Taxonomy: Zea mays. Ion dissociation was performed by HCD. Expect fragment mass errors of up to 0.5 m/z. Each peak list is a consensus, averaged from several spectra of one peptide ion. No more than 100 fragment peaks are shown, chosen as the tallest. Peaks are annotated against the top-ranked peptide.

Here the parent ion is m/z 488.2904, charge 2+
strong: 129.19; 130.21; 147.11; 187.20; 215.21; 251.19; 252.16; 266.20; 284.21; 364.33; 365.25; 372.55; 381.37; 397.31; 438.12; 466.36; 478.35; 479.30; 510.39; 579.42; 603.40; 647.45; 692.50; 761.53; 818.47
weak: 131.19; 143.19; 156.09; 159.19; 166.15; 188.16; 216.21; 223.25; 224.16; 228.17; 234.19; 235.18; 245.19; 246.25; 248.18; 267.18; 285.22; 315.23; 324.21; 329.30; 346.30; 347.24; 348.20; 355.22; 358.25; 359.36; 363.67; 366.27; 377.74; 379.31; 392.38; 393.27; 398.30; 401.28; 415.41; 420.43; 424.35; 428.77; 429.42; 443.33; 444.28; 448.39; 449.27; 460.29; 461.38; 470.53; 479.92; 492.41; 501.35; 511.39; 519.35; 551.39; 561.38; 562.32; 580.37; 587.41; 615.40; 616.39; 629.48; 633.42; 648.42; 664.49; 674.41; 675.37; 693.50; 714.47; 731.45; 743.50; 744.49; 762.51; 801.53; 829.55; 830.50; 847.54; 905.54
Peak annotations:
m/z 187.20: a2
m/z 147.11: y1
m/z 761.53: y6
m/z 579.42: b5
m/z 129.19: y1-H2O
m/z 266.20: y2-H2O
m/z 284.21: y2
m/z 692.50: b6
m/z 438.12: y7++
m/z 381.37: y6++
m/z 215.21: b2
m/z 647.45: y5
m/z 510.39: y4
m/z 397.31: y3
m/z 466.36: b4
m/z 762.51: y6 13C
m/z 744.49: y6-NH3
m/z 580.37: b5 13C
m/z 829.55: b7
m/z 693.50: b6 13C
m/z 648.42: y5 13C
m/z 379.31: y3-H2O
m/z 562.32: b5-NH3
m/z 561.38: b5-H2O
m/z 511.39: y4 13C
m/z 830.50: b7 13C
m/z 329.30: b3
m/z 398.30: y3 13C
m/z 448.39: b4-H2O
First choice: TLNHLIHK
ID confidence: secure
Explained intensity: 51%